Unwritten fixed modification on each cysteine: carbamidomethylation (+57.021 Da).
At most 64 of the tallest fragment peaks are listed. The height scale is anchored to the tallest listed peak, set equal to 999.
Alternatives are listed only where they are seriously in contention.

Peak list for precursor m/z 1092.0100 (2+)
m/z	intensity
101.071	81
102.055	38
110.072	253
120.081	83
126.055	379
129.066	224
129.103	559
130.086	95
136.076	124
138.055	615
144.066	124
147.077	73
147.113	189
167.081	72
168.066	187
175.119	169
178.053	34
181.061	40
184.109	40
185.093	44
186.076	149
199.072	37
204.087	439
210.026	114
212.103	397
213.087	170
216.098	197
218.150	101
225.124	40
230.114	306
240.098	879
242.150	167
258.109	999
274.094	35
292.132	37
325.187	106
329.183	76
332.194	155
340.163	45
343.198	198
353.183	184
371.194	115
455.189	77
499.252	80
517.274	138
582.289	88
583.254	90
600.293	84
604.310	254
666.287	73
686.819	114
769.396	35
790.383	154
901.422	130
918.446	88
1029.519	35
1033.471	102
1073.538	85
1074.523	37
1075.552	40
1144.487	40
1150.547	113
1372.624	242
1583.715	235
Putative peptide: (+42.01)-SQIQTPNPNQDQWSGQNAK
Match probability: 99%
Alternative assignments: none
Measured neutral mass: 2182.005 Da
Order taken from the database: S1-Q2, P6-N7, P8-Q10, G15-Q16
Peak identities: 101.07 [immonium Q]; 102.06 [a1]; 129.10 [y1-H2O]; 130.09 [y1-NH3]; 147.11 [y1]; 184.11 [internal-PN-CO]; 212.10 [internal-PN]; 218.15 [y2]; 230.11 [a2]; 240.10 [b2-H2O]; 242.15 [internal-QI]; 258.11 [b2]; 332.19 [y3]; 340.16 [internal-PNQ]; 343.20 [a3]; 353.18 [b3-H2O]; 371.19 [b3]; 455.19 [internal-PNQD]; 499.25 [b4]; 517.27 [y5]; 582.29 [b5-H2O]; 600.29 [b5]; 604.31 [y6]; 666.29 [internal-PNPNQD]; 686.82 [y12²⁺]; 790.38 [y7]; 901.42 [y8-NH3]; 918.45 [y8]; 1033.47 [y9]; 1150.55 [b10]; 1372.62 [y12]; 1583.72 [y14]

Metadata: The analysed material came from Homo sapiens. Sample details: material: ejaculated spermatozoa. The peptides come from proteins digested with trypsin. Fragmentation | HCD.